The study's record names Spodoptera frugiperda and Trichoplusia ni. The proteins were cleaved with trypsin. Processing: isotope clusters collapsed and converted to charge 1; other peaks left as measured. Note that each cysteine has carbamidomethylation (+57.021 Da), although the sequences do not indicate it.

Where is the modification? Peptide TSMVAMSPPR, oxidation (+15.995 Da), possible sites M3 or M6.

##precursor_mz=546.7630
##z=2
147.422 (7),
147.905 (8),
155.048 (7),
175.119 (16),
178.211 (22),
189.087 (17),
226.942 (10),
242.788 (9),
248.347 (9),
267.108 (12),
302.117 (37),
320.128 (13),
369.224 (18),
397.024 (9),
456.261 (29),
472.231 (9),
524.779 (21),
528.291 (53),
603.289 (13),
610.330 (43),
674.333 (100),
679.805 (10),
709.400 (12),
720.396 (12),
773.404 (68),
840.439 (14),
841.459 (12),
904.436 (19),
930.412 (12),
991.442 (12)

The evidence from y5 at 603.289, y6 at 674.333 and y7 at 773.404 fits M6 and not M3. It is on M6, making the peptide TSMVAM(+15.99)SPPR.

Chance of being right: 99%
Peak assignments: 175.12: y1; 369.22: y3; 456.26: y4; 603.29: y5; 674.33: y6; 773.40: y7; 904.44: y8; 189.09: b2; 320.13: b3; 610.33: y6-CH4SO; 709.40: y7-CH4SO; 840.44: y8-CH4SO; 302.12: b3-H2O; 472.23: b5-H2O